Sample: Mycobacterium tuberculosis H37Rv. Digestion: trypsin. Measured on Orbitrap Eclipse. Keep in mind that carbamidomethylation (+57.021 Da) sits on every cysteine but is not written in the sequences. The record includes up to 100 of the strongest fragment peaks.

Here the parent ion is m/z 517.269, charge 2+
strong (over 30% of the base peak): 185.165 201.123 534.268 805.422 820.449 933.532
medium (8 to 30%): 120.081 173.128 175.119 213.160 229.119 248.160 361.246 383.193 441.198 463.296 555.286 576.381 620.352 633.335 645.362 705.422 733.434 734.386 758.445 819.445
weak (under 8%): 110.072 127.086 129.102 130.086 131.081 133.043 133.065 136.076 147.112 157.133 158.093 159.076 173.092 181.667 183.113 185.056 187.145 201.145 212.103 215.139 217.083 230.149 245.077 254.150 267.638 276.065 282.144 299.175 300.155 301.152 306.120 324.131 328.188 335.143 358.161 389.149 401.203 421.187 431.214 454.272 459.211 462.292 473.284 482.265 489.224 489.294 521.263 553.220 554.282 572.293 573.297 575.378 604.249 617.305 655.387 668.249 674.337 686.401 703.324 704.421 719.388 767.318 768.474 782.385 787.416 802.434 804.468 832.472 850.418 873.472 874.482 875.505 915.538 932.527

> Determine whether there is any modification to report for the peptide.
Modifications to report: none.

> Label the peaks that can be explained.
175.119,y1
534.268,y4
267.638,y4^2+
633.335,y5
734.386,y6
805.422,y7
229.119,b2
300.155,b3
401.203,b4
158.093,y1-NH3
787.416,y7-H2O
282.144,b3-H2O
383.193,b4-H2O
482.265,b5-H2O
201.123,a2
120.081,F immonium

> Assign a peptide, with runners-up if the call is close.
DLATVPFDR [99%]
Looks chimeric with: VLDELTLTK (2+, m/z 516.30): y1 147.112, b2 213.160, y2 248.160, b3 328.188, y3 361.246, y4 462.292, y5 575.378, y6 704.421, y7 819.445, y8 932.527